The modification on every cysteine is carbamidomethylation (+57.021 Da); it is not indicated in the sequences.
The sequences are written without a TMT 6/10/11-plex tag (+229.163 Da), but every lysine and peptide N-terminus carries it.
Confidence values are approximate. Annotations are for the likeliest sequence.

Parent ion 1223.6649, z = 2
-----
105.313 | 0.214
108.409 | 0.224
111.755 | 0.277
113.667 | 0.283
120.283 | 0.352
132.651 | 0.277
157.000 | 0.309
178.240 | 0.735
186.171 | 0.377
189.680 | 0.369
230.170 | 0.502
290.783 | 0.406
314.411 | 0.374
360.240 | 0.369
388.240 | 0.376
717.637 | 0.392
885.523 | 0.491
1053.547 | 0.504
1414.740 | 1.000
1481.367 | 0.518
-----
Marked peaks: tag ion (230.170), a2 (360.240), b2 (388.240), b7 (885.523), y11 (1414.740)
Proposed peptide: SAPSVTLFPPSNEELSANK
How sure: 0.60

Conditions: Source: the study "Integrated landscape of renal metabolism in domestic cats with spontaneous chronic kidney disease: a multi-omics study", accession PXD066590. Species of origin: Felis catus. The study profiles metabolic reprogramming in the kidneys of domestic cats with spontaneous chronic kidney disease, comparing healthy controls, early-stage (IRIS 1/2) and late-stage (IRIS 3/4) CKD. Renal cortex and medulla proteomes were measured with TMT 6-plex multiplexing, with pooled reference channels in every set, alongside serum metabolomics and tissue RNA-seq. Recorded for this sample: material: kidney medulla. The digestion used trypsin. Tandem mass spectra were obtained on Orbitrap Fusion Lumos.